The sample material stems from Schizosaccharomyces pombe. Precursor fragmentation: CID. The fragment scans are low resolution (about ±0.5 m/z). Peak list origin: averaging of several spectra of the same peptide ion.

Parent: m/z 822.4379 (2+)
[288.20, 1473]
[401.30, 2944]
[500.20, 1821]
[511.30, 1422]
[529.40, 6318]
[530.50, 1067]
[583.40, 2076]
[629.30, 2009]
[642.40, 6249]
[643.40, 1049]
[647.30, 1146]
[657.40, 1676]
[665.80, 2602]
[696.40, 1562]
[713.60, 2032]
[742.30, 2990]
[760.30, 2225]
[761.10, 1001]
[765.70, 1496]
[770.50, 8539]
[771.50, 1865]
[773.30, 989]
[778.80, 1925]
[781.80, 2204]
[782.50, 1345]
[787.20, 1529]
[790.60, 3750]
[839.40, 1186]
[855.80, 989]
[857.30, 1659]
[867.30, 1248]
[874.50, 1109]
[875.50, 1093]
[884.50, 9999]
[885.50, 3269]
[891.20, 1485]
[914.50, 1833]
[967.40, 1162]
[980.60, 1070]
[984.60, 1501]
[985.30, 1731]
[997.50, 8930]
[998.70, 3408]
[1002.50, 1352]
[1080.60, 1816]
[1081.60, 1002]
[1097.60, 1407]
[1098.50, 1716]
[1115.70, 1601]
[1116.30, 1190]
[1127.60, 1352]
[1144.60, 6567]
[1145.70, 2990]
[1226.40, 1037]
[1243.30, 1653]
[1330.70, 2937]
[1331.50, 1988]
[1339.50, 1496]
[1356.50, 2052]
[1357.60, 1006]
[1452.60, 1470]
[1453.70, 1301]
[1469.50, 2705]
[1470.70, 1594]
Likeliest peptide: GGAGAWM(ox)LNGALQILR
Posterior probability: 99%
Molecular formula: C72H118N22O20S
Cleavages seen: 9 of 15
Taxon: Schizosaccharomyces pombe
Assigned peaks: 288.20 -> y2; 401.30 -> y3; 500.20 -> b6; 511.30 -> y4-H2O; 529.40 -> y4; 530.50 -> y4 M+1; 629.30 -> b7-H2O; 642.40 -> y5; 643.40 -> y5 M+1; 647.30 -> b7; 665.80 -> y11 2+; 696.40 -> y6-NH3; 742.30 -> b8-H2O; 760.30 -> b8; 770.50 -> y7; 771.50 -> y7 M+1; 857.30 -> b9-NH3; 874.50 -> b9; 884.50 -> y8; 885.50 -> y8 M+1; 980.60 -> y9-NH3; 985.30 -> b11-NH3; 997.50 -> y9; 1002.50 -> b11; 1098.50 -> b12-NH3; 1127.60 -> y10-NH3; 1144.60 -> y10; 1145.70 -> y10 M+1; 1330.70 -> y11; 1331.50 -> y11 M+1; 1356.50 -> b14; 1357.60 -> b14 M+1